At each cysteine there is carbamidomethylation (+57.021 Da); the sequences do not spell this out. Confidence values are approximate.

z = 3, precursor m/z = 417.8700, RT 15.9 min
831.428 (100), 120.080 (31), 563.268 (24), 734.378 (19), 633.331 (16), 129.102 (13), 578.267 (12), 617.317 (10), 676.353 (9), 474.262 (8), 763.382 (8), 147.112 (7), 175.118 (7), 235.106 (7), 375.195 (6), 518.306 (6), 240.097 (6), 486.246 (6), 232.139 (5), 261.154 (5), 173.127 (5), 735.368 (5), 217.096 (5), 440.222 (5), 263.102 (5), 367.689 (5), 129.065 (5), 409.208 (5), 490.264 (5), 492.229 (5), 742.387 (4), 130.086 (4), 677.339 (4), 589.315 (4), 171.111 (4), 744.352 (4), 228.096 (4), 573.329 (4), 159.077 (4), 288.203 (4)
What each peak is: 175.12: y1 +R, 518.31: y4 +TNK, 633.33: y5 +D, 734.38: y6 +T, 367.69: y6++, 831.43: y7 +P, 263.10: b2 +FD, 486.25: y9-H2O++, 235.11: a2, 159.08: int(GT), 120.08: immonium F
What it could be:
#1 FDGTPTDTNKR (0.99)
Modifications: none
Molecular formula: C52H82N16O20
Bonds covered: 6 of 10
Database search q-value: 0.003
Precursor neutral mass: 1250.588 Da
Stretches of unproven order: F1-D2, G3-T4, T8-K10

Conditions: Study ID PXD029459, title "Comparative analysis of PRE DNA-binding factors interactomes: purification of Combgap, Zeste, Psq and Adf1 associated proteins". The sample analysed here came from Drosophila melanogaster. Experimental condition: strain: S2 cells; material: nuclear extract; extract: immunoprecipitation eluate. Proteolysis: trypsin. Acquisition was done on Orbitrap Fusion Lumos.